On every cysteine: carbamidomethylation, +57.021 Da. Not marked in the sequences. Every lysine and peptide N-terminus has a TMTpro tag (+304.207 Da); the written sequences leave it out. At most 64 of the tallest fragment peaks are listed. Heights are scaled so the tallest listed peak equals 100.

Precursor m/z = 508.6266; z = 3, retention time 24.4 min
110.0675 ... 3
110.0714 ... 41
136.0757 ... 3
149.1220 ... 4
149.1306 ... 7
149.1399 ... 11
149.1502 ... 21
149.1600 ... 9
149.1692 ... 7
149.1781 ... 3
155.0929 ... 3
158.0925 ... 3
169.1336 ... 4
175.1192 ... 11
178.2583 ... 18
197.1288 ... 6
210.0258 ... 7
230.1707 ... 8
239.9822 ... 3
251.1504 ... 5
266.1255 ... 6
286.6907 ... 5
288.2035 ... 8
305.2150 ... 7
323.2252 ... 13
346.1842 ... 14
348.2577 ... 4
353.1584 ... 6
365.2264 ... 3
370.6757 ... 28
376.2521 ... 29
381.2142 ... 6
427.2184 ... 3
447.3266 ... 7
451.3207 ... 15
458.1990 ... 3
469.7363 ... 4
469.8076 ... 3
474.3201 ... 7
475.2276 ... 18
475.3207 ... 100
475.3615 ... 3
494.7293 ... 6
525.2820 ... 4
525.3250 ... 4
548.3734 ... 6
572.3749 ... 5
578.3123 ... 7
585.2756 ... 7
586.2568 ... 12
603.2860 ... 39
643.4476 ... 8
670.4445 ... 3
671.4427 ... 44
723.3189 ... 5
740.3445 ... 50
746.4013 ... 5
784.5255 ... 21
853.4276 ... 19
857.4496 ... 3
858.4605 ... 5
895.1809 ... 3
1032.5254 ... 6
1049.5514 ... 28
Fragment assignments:
175.1192 y1 +R
346.1842 y3 +GN
475.2276 y4 +E
603.2860 y5 +Q
740.3445 y6 +H
370.6757 y6^2+
853.4276 y7 +I
427.2184 y7^2+
1049.5514 y9 +PV
525.2820 y9^2+
376.2521 b1 +A
475.3207 b2 +V
572.3749 b3 +P
671.4427 b4 +V
784.5255 b5 +I
525.3250 b7^2+ +HQ
158.0925 y1-17
458.1990 y4-17
585.2756 y5-18
586.2568 y5-17
723.3189 y6-17
1032.5254 y9-17
348.2577 a1
447.3266 a2
643.4476 a4
169.1336 internal-VP-28
197.1288 internal-VP
251.1504 internal-IH
266.1255 internal-HQ
110.0714 Imm-H
305.2150 intact tag
Assignment: AVPVIHQEGNR (confidence 0.99)
Precursor mass error: +2.6 ppm
From protein: AH receptor-interacting protein (Aip, O08915)
Protein's organism: Mus musculus
Order taken from the database: G9-N10

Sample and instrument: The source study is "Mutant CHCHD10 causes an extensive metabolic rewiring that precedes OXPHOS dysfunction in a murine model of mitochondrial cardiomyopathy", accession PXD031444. The sample originates from Mus musculus. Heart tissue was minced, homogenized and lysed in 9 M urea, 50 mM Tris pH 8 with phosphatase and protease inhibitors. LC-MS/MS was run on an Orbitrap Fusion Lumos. Sample details: material: heart. Peptides were produced with trypsin as the protease. Acquisition details: instrument Orbitrap Fusion Lumos, fragmentation HCD.